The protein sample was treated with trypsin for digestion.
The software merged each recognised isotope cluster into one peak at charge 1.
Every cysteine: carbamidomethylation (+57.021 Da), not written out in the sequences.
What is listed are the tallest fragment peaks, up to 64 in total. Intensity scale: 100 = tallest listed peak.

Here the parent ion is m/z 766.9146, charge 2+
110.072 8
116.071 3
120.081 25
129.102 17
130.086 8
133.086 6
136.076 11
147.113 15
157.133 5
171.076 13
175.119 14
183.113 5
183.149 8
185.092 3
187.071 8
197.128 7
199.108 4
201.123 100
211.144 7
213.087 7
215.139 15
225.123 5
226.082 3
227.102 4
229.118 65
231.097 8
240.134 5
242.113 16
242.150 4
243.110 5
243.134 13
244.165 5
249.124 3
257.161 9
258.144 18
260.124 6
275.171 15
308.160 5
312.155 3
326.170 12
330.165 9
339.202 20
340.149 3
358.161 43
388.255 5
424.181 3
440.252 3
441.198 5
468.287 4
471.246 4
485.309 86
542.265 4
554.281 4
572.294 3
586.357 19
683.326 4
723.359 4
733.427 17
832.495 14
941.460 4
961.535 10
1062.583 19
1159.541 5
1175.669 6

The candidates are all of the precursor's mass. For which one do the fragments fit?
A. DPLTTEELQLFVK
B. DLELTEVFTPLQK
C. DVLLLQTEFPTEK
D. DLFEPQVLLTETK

Best fit: B

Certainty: confident, 99%
Fragment annotation: 120.081 imm(F); 129.102 y1-H2O; 130.086 y1-NH3; 147.113 y1; 183.149 int. PL-CO; 197.128 int. LT-H2O; 199.108 int. TP; 201.123 a2; 211.144 int. PL; 213.087 int. TE-H2O; 215.139 int. LT; 225.123 int. LE-H2O; 229.118 b2; 231.097 int. TE; 242.150 int. LQ; 243.134 int. LE; 249.124 int. FT; 257.161 y2-H2O; 258.144 y2-NH3; 275.171 y2; 330.165 a3; 339.202 int. PLQ; 340.149 b3-H2O; 358.161 b3; 388.255 y3; 440.252 int. TPLQ; 468.287 y4-NH3; 471.246 b4; 485.309 y4; 554.281 b5-H2O; 572.294 b5; 586.357 y5; 683.326 b6-H2O; 733.427 y6; 832.495 y7; 961.535 y8; 1062.583 y9; 1175.669 y10